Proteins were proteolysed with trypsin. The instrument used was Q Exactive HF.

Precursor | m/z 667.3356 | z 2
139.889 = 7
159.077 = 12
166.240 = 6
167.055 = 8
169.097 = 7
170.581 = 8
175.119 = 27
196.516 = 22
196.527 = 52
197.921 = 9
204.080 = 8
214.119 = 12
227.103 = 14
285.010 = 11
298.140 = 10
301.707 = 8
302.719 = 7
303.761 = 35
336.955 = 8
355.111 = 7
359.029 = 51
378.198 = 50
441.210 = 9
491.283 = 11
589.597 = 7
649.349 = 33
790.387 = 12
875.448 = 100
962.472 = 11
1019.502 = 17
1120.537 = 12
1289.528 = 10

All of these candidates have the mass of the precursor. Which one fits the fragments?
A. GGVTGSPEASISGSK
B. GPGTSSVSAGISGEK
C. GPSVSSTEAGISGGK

A, peptide GGVTGSPEASISGSK. Matched b and y ions per candidate: 7 for A, 0 for B and 0 for C.

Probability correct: 99%
Assigned peaks: 875.45 y9, 378.20 y4, 649.35 y7, 1019.50 y11, 227.10 int(PE), 159.08 int(TG), 214.12 b3, 491.28 y5, 962.47 y10, 298.14 int(PEA), 441.21 b6-H2O